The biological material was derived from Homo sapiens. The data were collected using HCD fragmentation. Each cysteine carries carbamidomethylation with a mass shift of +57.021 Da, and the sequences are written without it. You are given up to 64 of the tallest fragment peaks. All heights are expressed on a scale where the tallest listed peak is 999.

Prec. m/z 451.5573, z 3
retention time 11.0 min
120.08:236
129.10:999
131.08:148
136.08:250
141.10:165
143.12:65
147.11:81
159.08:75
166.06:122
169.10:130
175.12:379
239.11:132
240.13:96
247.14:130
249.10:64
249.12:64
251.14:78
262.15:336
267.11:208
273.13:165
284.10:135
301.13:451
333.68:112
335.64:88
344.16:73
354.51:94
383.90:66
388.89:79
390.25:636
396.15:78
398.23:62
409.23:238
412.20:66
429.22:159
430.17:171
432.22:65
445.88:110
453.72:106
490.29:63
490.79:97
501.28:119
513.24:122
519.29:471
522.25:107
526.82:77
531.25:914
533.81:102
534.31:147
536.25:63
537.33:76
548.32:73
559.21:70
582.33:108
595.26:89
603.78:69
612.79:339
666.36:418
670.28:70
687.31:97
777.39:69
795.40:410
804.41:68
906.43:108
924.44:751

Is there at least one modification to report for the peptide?
No modification to report.

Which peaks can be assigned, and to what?
y1	175.12
y2	262.15
y3	390.25
y4	519.29
y5	666.36
y5++	333.68
y6	795.40
y7	924.44
y8++	531.25
y8+++	354.51
y9++	612.79
b3	429.22
b5	687.31
b5++	344.16
y4-H2O	501.28
y4-H2O++	251.14
y6-H2O	777.39
y7-H2O	906.43
y7-H2O++	453.72
y8-H2O++	522.25
y9-H2O++	603.78
b3-NH3	412.20
b5-NH3	670.28
b5-NH3++	335.64
precursor-NH3+++	445.88
int. HE-CO	239.11
int. HE-H2O	249.10
int. HE	267.11
int. YH-CO	273.13
int. YH	301.13
int. HEE	396.15
int. YHE	430.17
int. YHEE	559.21
imm F	120.08
imm Y	136.08

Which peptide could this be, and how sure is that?
KYHEEFEKSR
Certainty: very high, 99%